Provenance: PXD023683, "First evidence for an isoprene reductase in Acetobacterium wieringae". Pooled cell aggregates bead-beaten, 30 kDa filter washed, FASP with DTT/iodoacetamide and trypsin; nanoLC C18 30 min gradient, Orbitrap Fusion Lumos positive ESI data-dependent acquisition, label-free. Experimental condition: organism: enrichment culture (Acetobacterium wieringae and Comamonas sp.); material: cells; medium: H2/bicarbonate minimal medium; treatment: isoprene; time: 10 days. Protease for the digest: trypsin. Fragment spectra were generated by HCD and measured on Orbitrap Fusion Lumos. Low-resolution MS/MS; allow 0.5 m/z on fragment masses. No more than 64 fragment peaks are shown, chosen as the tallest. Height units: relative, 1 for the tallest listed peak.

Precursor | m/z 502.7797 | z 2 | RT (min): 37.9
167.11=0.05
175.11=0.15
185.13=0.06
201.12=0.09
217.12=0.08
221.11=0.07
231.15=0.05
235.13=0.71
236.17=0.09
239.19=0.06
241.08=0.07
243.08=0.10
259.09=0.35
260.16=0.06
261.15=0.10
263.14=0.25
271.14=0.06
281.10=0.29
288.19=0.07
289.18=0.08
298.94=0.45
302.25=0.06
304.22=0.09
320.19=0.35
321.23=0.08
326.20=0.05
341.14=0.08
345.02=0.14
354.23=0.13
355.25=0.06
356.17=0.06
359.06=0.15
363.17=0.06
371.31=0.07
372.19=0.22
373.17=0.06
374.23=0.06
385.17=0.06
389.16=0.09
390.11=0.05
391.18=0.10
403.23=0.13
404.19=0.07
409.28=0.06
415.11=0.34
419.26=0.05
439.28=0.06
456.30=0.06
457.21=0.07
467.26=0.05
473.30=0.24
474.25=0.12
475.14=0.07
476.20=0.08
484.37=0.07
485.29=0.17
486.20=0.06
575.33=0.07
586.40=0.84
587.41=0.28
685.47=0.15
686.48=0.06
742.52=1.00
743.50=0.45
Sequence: DFGVLNALR 0.99
PTMs: none; Formula: C45H73N13O13; Matched intensity: 48%; Cleavages seen: 6 of 8; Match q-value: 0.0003; Observed mass: 1003.545 Da; Order not shown by the fragments: D1-F2, N6-A7
Ions assigned:
175.11	y1
288.19	y2
473.30	y4
586.40	y5
685.47	y6
742.52	y7
263.14	b2
320.19	b3
419.26	b4
456.30	y4-NH3
235.13	a2
391.18	a4
587.41	y5 iso1
686.48	y6 iso1
743.50	y7 iso1